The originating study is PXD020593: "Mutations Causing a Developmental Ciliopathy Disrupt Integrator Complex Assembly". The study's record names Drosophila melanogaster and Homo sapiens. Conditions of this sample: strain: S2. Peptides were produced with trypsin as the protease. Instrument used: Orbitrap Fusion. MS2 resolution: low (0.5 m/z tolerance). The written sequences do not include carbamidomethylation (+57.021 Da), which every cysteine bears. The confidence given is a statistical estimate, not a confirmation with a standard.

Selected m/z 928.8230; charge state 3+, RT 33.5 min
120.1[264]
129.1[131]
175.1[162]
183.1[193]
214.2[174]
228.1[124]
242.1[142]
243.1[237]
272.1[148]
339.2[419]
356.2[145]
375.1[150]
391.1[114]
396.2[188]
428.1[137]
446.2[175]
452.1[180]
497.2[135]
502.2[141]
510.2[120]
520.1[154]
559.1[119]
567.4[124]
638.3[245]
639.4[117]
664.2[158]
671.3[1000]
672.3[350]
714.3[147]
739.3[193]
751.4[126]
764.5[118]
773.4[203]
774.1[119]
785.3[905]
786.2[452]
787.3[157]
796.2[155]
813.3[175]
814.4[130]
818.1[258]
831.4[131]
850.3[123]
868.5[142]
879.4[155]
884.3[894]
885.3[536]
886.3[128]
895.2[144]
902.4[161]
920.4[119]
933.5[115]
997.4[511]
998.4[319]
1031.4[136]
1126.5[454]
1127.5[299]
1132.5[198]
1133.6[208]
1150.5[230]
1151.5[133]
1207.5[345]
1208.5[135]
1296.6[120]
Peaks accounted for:
ion	m/z
y1	175.1
y3	375.1
y4	446.2
y6	671.3
y7	785.3
y8	884.3
y9	997.4
y10	1126.5
y12	1296.6
y15++	818.1
y16++	868.5
b2	242.1
b9	831.4
b10	902.4
b12	1150.5
b16++	773.4
y4-H2O	428.1
b8-H2O	714.3
b9-H2O	813.3
b11-H2O	1031.4
b12-H2O	1132.5
b16-H2O++	764.5
immonium F	120.1
y6 13C	672.3
y7 13C	786.2
y8 13C	885.3
y9 13C	998.4
y10 13C	1127.5
b12 13C	1151.5
Matches:
* QISGTASSVAFTPLQGLEIVNPQAAER: firm, 99%
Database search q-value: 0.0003
Stretches of unproven order: Q1-I2, S3-V9, P13-Q15, P22-Q23, A25-E26